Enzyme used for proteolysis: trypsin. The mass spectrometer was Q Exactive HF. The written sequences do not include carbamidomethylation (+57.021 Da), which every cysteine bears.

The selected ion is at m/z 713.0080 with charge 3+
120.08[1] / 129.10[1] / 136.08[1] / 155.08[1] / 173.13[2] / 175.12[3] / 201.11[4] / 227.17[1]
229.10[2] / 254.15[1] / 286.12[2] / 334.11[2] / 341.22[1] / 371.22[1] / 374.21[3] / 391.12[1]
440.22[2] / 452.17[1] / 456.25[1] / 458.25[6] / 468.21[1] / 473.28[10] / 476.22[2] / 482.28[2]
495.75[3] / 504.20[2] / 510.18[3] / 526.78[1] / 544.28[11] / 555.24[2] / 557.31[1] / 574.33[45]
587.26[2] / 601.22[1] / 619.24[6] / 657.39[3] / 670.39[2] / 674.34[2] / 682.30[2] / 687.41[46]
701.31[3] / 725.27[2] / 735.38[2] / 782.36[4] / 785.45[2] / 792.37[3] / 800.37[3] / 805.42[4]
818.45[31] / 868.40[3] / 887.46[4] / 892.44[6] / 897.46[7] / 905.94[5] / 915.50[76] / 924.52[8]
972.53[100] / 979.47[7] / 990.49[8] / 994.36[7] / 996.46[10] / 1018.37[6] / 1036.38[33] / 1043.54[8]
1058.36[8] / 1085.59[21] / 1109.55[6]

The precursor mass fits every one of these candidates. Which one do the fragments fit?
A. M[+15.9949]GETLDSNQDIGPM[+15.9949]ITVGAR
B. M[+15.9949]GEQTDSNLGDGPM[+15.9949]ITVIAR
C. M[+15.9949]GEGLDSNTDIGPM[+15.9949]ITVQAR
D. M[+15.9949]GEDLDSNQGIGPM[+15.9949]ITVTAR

Answer C: M[+15.9949]GEGLDSNTDIGPM[+15.9949]ITVQAR. Matched fragment ions of the b and y series: 2 for A, 2 for B, 10 for C and 2 for D.

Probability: 0.85
Interpreted peaks:
* 175.12 = y1
* 334.11 = b3
* 374.21 = y3
* 391.12 = b4
* 440.22 = b5-CH4SO
* 456.25 = y4-NH3
* 473.28 = y4
* 476.22 = a5
* 504.20 = b5
* 555.24 = b6-CH4SO
* 557.31 = y5-NH3
* 574.33 = y5
* 601.22 = b6-H2O
* 619.24 = b6
* 670.39 = y6-NH3
* 687.41 = y6
* 924.52 = y9-CH4SO
* 1018.37 = b10-H2O
* 1036.38 = b10